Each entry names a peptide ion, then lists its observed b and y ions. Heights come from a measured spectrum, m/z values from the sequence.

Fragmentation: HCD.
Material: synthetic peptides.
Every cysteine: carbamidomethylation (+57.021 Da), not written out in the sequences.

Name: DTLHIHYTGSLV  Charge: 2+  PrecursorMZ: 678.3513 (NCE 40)
118.086  0.130 = y1+; 217.082  0.170 = b2+; 231.170  0.180 = y2+; 330.166  0.010 = b3+
359.188  0.200 = b6++; 440.719  0.070 = b7++; 467.225  1.000 = b4+; 491.243  0.090 = b8++
519.754  0.160 = b9++; 563.270  0.080 = b10++; 580.309  0.580 = b5+; 717.368  0.560 = b6+
776.394  0.030 = y7+; 880.431  0.120 = b7+; 981.479  0.020 = b8+; 1038.500  0.030 = b9+
1125.532  0.020 = b10+

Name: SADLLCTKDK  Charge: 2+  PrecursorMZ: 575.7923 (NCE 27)
147.113  0.150 = y1+; 159.076  0.430 = b2+; 262.140  0.180 = y2+; 274.103  1.000 = b3+
382.702  0.040 = y6++; 387.187  0.410 = b4+; 390.235  0.080 = y3+; 439.244  0.260 = y7++
491.282  0.190 = y4+; 496.758  0.860 = y8++; 500.271  0.150 = b5+; 532.276  0.270 = y9++
651.313  0.900 = y5+; 660.302  0.040 = b6+; 761.350  0.020 = b7+; 764.397  0.880 = y6+
877.481  0.300 = y7+; 889.445  0.030 = b8+; 992.508  0.540 = y8+; 1004.472  0.160 = b9+

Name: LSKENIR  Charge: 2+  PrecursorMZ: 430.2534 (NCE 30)
175.119  0.450 = y1+; 201.123  0.200 = b2+; 288.203  0.030 = y2+; 330.195  0.420 = y5++
373.711  0.910 = y6++; 402.246  0.210 = y3+; 531.289  1.000 = y4+; 659.383  0.510 = y5+
746.416  0.760 = y6+

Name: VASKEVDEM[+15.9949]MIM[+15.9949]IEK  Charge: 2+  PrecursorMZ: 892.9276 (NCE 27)
147.113  0.143 = y1+; 258.145  0.286 = b3+; 276.155  0.428 = y2+; 386.240  0.143 = b4+
389.239  0.143 = y3+; 515.282  0.571 = b5+; 536.275  0.428 = y4+; 614.351  0.714 = b6+
729.378  0.857 = b7+; 764.359  0.143 = y12++; 807.875  1.000 = y13++; 843.393  0.571 = y14++
1056.477  0.714 = y8+; 1171.504  0.571 = y9+; 1249.580  0.286 = b11+; 1270.573  0.571 = y10+
1399.615  0.428 = y11+

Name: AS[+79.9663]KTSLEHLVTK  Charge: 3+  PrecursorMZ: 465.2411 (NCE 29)
147.113  0.410 = y1+; 248.160  0.440 = y2+; 299.190  0.310 = y5++; 347.229  0.280 = y3+
363.711  0.070 = y6++; 420.253  0.130 = y7++; 460.313  0.390 = y4+; 463.769  0.290 = y8++
514.293  1.000 = y9++; 597.372  0.330 = y5+; 726.414  0.250 = y6+; 839.499  0.210 = y7+
926.531  0.210 = y8+; 1027.578  0.110 = y9+

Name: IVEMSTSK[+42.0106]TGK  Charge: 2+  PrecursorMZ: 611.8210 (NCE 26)
147.113  0.010 = y1+; 204.134  0.040 = y2+; 213.160  0.550 = b2+; 305.182  0.070 = y3+
342.202  0.270 = b3+; 375.703  0.020 = y7++; 441.223  0.020 = y8++; 473.243  0.030 = b4+
475.287  0.050 = y4+; 505.745  0.040 = y9++; 555.279  0.040 = y10++; 560.275  0.020 = b5+
562.320  0.120 = y5+; 663.367  0.150 = y6+; 750.399  0.420 = y7+; 881.440  0.380 = y8+
1010.482  1.000 = y9+; 1109.551  0.110 = y10+

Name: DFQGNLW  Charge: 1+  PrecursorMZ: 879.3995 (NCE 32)
205.097  0.250 = y1+; 263.103  0.830 = b2+; 318.181  0.380 = y2+; 391.161  0.770 = b3+
448.183  0.810 = b4+; 562.226  0.480 = b5+; 675.310  1.000 = b6+

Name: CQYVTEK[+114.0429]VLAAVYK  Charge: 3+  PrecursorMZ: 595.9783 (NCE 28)
147.113  0.110 = y1+; 289.096  0.320 = b2+; 310.176  0.250 = y2+; 332.705  0.020 = y6++
409.245  0.080 = y3+; 452.160  0.280 = b3+; 480.282  0.170 = y4+; 503.308  0.210 = y8++
512.232  0.150 = b7++; 551.228  0.270 = b4+; 551.319  0.520 = y5+; 561.766  0.060 = b8++
567.830  0.090 = y9++; 618.353  0.210 = y10++; 652.276  0.080 = b5+; 653.827  0.020 = b10++
664.403  1.000 = y6+; 667.888  0.060 = y11++; 689.345  0.030 = b11++; 749.419  0.160 = y12++
763.471  0.600 = y7+; 781.319  0.120 = b6+; 813.448  0.020 = y13++; 1005.609  0.050 = y8+
1023.456  0.050 = b7+; 1122.525  0.020 = b8+; 1134.652  0.020 = y9+; 1235.699  0.030 = y10+